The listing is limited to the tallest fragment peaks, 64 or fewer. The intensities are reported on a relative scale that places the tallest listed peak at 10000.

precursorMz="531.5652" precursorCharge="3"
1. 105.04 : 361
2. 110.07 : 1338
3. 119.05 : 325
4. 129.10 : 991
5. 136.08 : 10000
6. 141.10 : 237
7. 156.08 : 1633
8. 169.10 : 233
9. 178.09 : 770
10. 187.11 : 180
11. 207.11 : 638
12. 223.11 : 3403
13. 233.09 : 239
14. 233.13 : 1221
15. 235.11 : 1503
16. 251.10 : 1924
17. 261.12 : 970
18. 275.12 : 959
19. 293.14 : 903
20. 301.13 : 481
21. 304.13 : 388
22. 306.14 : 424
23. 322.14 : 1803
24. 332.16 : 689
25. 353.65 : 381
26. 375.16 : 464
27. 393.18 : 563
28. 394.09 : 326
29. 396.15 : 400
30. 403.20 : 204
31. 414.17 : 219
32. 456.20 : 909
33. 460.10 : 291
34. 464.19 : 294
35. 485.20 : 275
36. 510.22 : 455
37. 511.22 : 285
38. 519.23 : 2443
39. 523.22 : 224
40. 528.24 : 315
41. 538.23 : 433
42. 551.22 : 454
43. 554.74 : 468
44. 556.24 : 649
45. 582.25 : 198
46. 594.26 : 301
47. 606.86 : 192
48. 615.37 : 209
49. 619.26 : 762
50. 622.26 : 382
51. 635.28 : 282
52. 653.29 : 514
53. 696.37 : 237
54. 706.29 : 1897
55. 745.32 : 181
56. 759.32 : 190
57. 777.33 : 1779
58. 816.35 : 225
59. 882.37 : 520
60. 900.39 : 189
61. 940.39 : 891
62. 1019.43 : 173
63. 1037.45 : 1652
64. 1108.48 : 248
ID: YSYAAPYASYYHH, 0.99
Error: +0.4 ppm | Bond coverage: 11 of 12 | Protein: Cuticle protein 12.5-like (LOC103511709, A0A1S3D5E8) | Residues: 143-155 | Taxon: Diaphorina citri | Measured neutral mass: 1591.674 Da | Residues whose order the peaks leave open: Y1-S2
Peak labels: 110.07 (immonium H); 136.08 (immonium Y); 141.10 (int(AP-CO)); 156.08 (y1); 169.10 (int(AP)); 207.11 (int(YA-CO)); 223.11 (a2); 233.09 (b2-H2O); 233.13 (int(PY-CO)); 235.11 (int(YA)); 251.10 (b2); 261.12 (int(PY)); 275.12 (y2-H2O); 293.14 (y2); 301.13 (int(YH)); 304.13 (int(SYA-H2O)); 306.14 (int(YAA)); 322.14 (int(SYA)); 332.16 (int(APY)); 353.65 (y5(2+)); 393.18 (int(SYAA)); 396.15 (b3-H2O); 403.20 (int(YAAP)); 414.17 (b3); 456.20 (y3); 464.19 (int(YYH)); 485.20 (b4); 510.22 (y8-H2O(2+)); 519.23 (y8(2+)); 528.24 (a5); 538.23 (b5-H2O); 551.22 (int(SYYH)); 554.74 (y9(2+)); 556.24 (b5); 582.25 (int(PYASY)); 619.26 (y4); 635.28 (b6-H2O); 653.29 (b6); 706.29 (y5); 745.32 (int(PYASYY)); 759.32 (y6-H2O); 777.33 (y6); 816.35 (b7); 940.39 (y7); 1019.43 (y8-H2O); 1037.45 (y8); 1108.48 (y9)

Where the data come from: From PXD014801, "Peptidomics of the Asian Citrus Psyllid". The sample is from Diaphorina citri. The spectra come from peptides that were not subjected to protease digestion. Tandem mass spectra were obtained on Orbitrap Fusion Lumos.